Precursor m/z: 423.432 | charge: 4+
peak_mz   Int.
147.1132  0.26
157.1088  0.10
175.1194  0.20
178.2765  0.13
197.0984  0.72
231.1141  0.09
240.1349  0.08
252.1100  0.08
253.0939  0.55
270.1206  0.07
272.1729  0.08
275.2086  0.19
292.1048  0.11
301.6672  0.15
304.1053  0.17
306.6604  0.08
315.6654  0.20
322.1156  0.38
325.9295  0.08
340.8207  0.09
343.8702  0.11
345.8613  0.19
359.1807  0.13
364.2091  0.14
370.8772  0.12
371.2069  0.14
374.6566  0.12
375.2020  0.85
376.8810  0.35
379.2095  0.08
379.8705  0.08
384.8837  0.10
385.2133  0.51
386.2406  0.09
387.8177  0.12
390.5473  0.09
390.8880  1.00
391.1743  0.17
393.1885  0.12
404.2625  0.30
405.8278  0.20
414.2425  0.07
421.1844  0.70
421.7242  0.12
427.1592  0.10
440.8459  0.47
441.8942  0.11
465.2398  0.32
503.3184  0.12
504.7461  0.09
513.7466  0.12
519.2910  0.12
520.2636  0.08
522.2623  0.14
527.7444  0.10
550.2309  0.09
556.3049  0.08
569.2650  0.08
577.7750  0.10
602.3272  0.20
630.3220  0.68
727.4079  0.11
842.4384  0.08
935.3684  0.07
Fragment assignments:
| m/z | ion |
|---|---|
| 147.1132 | y1+ |
| 275.2086 | y2+ |
| 503.3184 | y4+ |
| 727.4079 | y6+ |
| 364.2091 | y6++ |
| 842.4384 | y7+ |
| 421.7242 | y7++ |
| 465.2398 | y8++ |
| 522.2623 | y9++ |
| 253.0939 | b2+ |
| 386.2406 | y3-H2O+ |
| 513.7466 | y9-NH3++ |
| 577.7750 | y10-H2O++ |
| 322.1156 | b3-H3PO4+ |
| 421.1844 | b4-H3PO4+ |
| 550.2309 | b5-H3PO4+ |
| 427.1592 | internal SDSH |
Putative peptide: HDS(+79.97)VENSDSHVEKK (98%)
Mods: phosphorylation on S3; Calculated mass: 1689.6996 Da; Matched intensity: 28%

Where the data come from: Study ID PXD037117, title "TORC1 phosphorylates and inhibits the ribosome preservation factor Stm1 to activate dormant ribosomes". Organisms in this study: Saccharomyces cerevisiae and Homo sapiens. Sample details: extract: phosphopeptides (Fe(III)-IMAC enrichment). Spectra from Orbitrap Fusion Lumos.